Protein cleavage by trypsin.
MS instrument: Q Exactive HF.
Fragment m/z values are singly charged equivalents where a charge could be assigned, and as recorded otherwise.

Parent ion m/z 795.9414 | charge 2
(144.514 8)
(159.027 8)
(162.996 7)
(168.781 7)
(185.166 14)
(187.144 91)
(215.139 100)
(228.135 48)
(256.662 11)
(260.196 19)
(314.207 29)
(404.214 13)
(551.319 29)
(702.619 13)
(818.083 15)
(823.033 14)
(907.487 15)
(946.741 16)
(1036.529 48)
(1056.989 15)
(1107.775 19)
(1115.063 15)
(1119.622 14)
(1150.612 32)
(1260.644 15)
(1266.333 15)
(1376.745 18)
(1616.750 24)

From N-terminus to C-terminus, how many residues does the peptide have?
Number of residues: 13.

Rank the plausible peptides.
TIVQLENEIYQIK [99%]

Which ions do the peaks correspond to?
a2 at 187.144; b2 at 215.139; internal VQ at 228.135; y2 at 260.196; b3 at 314.207; y4 at 551.319; y7 at 907.487; y8 at 1036.529; y10-NH3 at 1260.644; y11 at 1376.745

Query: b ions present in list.
b2 and b3.

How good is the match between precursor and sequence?
m/z calculated: 795.9405. Resulting error: +1.1 ppm.

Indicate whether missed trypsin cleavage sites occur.
No.

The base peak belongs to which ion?
Assignment for m/z 215.139: b2, i.e. the first 2 residues (TI), charge 1+.